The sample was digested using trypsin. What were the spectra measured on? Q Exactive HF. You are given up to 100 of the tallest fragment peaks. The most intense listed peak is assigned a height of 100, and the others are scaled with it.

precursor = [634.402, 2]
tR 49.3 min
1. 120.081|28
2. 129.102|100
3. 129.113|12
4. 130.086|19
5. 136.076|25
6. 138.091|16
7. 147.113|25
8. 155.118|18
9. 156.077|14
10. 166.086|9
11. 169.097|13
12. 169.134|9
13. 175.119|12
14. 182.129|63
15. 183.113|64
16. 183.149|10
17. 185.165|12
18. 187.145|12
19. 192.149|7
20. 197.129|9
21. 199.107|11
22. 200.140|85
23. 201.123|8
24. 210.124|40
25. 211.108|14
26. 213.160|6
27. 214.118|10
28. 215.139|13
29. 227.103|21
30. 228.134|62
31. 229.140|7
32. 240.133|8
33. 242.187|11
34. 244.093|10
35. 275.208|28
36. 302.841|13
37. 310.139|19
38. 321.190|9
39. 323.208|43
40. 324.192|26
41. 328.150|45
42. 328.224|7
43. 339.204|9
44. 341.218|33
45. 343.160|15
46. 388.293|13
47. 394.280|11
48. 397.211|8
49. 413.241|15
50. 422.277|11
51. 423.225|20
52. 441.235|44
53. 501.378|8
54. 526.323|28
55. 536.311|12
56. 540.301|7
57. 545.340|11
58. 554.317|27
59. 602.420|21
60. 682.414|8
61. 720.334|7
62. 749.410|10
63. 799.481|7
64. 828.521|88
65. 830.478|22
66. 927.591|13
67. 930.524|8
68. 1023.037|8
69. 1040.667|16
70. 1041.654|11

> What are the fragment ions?
147.11 = y1 | 275.21 = y2 | 388.29 = y3 | 501.38 = y4 | 602.42 = y5 | 828.52 = y7 | 927.59 = y8 | 1040.67 = y9 | 228.13 = b2 | 341.22 = b3 | 129.10 = y1-H2O | 130.09 = y1-NH3 | 210.12 = b2-H2O | 211.11 = b2-NH3 | 323.21 = b3-H2O | 324.19 = b3-NH3 | 422.28 = b4-H2O | 749.41 = b7-H2O | 200.14 = a2 | 310.14 = internal PET-H2O | 328.15 = internal PET | 328.22 = internal TLL | 441.24 = internal PETL | 554.32 = internal PETLL | 682.41 = internal PETLLK | 229.14 = b2 13C

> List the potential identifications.
QVLVPETLLKK
How sure: firm
Close rivals: none found

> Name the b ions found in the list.
b2 and b3.

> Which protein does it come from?
60S ribosomal uL30 domain-containing protein (An14g01010, A0AAJ8E0K2, Aspergillus niger), residues 35 to 45; number of other genes with the same peptide: 5.